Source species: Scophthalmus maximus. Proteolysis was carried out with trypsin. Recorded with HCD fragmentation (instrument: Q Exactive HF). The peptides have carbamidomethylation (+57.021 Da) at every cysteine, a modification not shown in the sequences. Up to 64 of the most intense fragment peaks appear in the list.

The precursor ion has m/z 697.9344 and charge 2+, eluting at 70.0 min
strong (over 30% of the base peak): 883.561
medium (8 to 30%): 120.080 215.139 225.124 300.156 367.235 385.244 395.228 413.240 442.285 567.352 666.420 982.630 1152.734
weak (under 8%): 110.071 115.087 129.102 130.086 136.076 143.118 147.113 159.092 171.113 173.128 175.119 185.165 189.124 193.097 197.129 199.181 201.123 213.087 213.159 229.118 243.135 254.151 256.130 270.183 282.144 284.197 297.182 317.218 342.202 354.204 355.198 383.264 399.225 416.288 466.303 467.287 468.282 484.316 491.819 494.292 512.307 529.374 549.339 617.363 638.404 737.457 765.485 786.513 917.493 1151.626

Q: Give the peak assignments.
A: 147.113 is y(1) +K, 317.218 is y(3) +VA, 416.288 is y(4) +V, 529.374 is y(5) +L, 786.513 is y(8) +SAV, 883.561 is y(9) +P, 442.285 is y(9)^2, 982.630 is y(10) +V, 491.819 is y(10)^2, 1152.734 is y(12) +GL, 243.135 is b(2) +EL, 300.156 is b(3) +G, 413.240 is b(4) +L, 512.307 is b(5) +V, 129.102 is y(1)-H2O, 130.086 is y(1)-NH3, 201.123 is y(2)-NH3, 385.244 is y(8)-NH3^2, 225.124 is b(2)-H2O, 282.144 is b(3)-H2O, 395.228 is b(4)-H2O, 494.292 is b(5)-H2O, 215.139 is a(2), 484.316 is a(5), 143.118 is internal LG-CO, 171.113 is internal LG, 185.165 is internal LV-CO, 197.129 is internal VP, 213.159 is internal LV, 256.130 is internal PSA, 270.183 is internal GLV, 284.197 is internal LGL, 355.198 is internal VPSA, 367.235 is internal GLVP, 383.264 is internal LGLV, 468.282 is internal PSAVL, 567.352 is internal PSAVLV

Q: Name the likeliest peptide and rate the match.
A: ELGLVPSAVLVVAK 99%

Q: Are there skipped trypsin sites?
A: None were missed.

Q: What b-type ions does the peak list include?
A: b2, b3, b4 and b5.

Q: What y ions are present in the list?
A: y1, y3, y4, y5, y8, y9, y10 and y12.

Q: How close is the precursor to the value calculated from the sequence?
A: We calculate m/z 697.9345, so the error is -0.1 ppm.